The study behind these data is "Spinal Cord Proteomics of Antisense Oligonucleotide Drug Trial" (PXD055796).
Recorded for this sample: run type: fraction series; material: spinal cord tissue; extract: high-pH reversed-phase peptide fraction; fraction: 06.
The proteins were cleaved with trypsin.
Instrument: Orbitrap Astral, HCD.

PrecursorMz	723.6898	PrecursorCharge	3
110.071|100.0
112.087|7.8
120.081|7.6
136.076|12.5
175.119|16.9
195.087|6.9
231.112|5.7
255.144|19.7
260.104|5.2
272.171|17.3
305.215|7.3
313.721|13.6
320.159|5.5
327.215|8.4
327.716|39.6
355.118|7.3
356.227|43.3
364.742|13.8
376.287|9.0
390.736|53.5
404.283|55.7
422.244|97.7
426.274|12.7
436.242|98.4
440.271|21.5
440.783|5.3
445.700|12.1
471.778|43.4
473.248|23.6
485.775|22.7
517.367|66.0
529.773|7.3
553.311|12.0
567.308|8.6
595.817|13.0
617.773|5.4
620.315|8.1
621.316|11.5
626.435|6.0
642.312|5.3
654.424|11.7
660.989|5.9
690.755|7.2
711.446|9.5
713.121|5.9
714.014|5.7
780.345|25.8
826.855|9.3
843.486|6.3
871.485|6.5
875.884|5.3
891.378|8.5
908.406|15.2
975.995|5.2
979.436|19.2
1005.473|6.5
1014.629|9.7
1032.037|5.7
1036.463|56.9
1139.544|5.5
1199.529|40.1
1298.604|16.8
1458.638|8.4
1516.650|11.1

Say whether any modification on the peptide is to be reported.
Yes, the peptide has a TMTpro tag on the N-terminus, carbamidomethylation on C5 and carbamidomethylation on C11.

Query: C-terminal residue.
Arginine, written R.

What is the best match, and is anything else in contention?
[+304.2071]-VLHGC[+57.0215]VYGAQC[+57.0215]FSNPR
Confidence: high, 99%

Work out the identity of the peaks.
175.119  y1
272.171  y2
473.248  y4
620.315  y5
780.345  y6
908.406  y7
979.436  y8
1036.463  y9
1199.529  y10
1298.604  y11
1458.638  y12
826.855  y14²⁺
404.283  b1
517.367  b2
654.424  b3
327.716  b3²⁺
711.446  b4
356.227  b4²⁺
871.485  b5
436.242  b5²⁺
485.775  b6²⁺
567.308  b7²⁺
595.817  b8²⁺
255.144  y2-NH3
891.378  y7-NH3
445.700  y7-H2O²⁺
376.287  a1
626.435  a3
843.486  a5
195.087  internal-HG
260.104  internal-C[+57.0215]V
320.159  internal-VYG
355.118  internal-HGC[+57.0215]
110.071  imm. H
112.087  imm. R-NH3
120.081  imm. F
136.076  imm. Y
305.215  whole tag

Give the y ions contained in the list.
y1, y2, y4, y5, y6, y7, y8, y9, y10, y11, y12 and y14.

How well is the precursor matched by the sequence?
The error is -4.8 ppm, given a calculated m/z of 723.6933.

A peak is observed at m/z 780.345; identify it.
The m/z 780.345 peak is y6, meaning the last 6 residues (CFSNPR), charge 1+.

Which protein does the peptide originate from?
Ral GTPase-activating protein subunit alpha-1 (RALGAPA1, Q6GYQ0), residues 1432 to 1447.